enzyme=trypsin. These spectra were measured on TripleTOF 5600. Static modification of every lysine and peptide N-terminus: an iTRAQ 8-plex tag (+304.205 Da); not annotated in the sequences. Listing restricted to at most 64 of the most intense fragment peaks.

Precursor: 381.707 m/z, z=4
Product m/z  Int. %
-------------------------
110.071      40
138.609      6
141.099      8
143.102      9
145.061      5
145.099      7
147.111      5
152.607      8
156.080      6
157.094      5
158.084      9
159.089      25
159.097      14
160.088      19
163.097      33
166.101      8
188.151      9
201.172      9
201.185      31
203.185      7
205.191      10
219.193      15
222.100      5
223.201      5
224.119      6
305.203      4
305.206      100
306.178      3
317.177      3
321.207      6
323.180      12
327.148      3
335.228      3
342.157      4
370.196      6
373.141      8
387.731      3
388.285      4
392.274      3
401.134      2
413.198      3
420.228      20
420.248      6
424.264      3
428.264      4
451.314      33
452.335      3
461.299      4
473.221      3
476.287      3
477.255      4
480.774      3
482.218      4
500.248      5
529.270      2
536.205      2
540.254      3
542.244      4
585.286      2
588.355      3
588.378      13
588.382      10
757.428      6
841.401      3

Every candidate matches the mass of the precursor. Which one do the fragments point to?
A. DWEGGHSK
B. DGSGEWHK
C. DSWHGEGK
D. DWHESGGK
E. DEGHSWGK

B.

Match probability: 0.98
Peak annotations: 110.071 [H immonium]; 159.089 [W immonium]; 387.731 [y3^2+]; 420.248 [b1]; 451.314 [y1]; 477.255 [b2]; 588.378 [y2]; 757.428 [y3-17]